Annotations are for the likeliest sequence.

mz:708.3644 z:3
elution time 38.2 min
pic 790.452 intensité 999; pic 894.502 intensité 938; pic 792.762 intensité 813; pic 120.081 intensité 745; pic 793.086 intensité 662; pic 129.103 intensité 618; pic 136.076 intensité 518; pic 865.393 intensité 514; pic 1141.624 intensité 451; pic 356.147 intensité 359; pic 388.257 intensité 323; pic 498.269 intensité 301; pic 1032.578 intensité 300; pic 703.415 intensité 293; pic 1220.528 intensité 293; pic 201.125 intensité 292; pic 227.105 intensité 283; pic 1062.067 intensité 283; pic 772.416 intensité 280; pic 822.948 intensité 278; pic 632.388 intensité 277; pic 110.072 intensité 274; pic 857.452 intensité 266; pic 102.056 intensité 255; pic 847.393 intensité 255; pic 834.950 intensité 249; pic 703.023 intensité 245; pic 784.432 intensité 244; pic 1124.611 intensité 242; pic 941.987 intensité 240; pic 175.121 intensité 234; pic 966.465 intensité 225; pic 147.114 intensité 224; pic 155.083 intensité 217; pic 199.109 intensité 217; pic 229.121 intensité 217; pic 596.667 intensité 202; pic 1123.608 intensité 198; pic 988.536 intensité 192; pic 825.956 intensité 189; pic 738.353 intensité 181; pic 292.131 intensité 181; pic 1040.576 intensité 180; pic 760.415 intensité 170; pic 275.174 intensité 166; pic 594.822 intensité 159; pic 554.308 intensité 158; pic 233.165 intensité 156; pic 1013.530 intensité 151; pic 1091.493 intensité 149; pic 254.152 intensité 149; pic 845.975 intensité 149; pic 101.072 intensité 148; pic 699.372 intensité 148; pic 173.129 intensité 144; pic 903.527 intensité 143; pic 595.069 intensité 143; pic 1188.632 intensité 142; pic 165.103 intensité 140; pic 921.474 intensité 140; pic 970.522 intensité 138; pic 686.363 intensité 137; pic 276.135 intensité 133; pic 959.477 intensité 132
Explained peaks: y1 (147.114), y2 (275.174), y3 (388.257), y5 (632.388), y6 (703.415), y7 (790.452), y8 (903.527), y9 (1032.578), b2 (229.121), b7 (865.393), b9 (1091.493), b10 (1220.528), y1-H2O (129.103), b7-H2O (847.393), a2 (201.125), internal PEE (356.147), imm. Q (101.072), imm. E (102.056), imm. Y (136.076)
Suggested sequence: IDDKEYTPEEISAMILQK
Assignment confidence: very high
Modified residues: none | Formula: C93H151N21O33S | Calculated mass: 2122.0504 Da | Error: +9.9 ppm | Share of listed intensity explained: 36% | Bond coverage: 10 of 17 | Source protein: Chaperone protein DnaK (dnaK, A0A1M6AB49) | Precursor neutral mass: 2122.071 Da | Residues whose order the peaks leave open: I1-D2, D3-T7, P8-E9, M14-I15

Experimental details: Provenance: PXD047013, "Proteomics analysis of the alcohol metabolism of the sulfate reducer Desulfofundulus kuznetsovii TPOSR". The specimen is from Desulfofundulus sp. TPOSR. Cell pellets sonicated in Tris-HCl, reduced (DTT), denatured (urea), alkylated (acrylamide), protein aggregation capture on magnetic beads, trypsin digestion, C8 cleanup; nanoLC C18 50 min gradient, Orbitrap Exploris 480 MS/MS, label-free quantification. Experimental condition: strain: TPOSR (DSM 110707); genome: GCF_011393055.1; material: cells; treatment: lactate (20 mM) as electron donor; time: mid-exponential phase. Enzyme used for proteolysis: trypsin. The spectra come from Orbitrap Exploris 480, and fragmentation was by HCD.